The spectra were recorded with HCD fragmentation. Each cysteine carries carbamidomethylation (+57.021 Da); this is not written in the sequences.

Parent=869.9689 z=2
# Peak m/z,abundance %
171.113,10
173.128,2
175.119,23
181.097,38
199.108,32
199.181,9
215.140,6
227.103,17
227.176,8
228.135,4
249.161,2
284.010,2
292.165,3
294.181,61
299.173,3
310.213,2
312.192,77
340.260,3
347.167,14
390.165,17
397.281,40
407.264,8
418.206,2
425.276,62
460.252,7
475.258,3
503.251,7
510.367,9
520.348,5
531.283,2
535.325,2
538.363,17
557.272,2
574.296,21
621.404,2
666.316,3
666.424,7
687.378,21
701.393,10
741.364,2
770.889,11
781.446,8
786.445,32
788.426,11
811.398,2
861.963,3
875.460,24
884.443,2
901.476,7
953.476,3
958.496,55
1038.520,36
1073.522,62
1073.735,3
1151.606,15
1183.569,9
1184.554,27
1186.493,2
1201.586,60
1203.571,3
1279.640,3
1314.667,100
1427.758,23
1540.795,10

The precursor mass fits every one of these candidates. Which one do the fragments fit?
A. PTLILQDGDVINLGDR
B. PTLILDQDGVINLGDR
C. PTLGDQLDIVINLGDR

Answer: A, PTLILQDGDVINLGDR. Matched b and y ions: 18 for A, 16 for B and 10 for C.

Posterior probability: 99%
Labelled peaks: {"y1": 175.119, "y3": 347.167, "y4": 460.252, "y5": 574.296, "y6": 687.378, "y7": 786.445, "y8": 901.476, "y9": 958.496, "y10": 1073.522, "y11": 1201.586, "y12": 1314.667, "y13": 1427.758, "b2": 199.108, "b3": 312.192, "b4": 425.276, "b5": 538.363, "b6": 666.424, "b7": 781.446, "y5-NH3": 557.272, "y8-NH3": 884.443, "y11-H2O": 1183.569, "y11-NH3": 1184.554, "b2-H2O": 181.097, "b3-H2O": 294.181, "b4-H2O": 407.264, "b5-H2O": 520.348, "a2": 171.113, "a4": 397.281, "a5": 510.367, "LI-CO internal": 199.181, "TL internal": 215.140, "LI internal": 227.176, "IN internal": 228.135, "LIL internal": 340.260}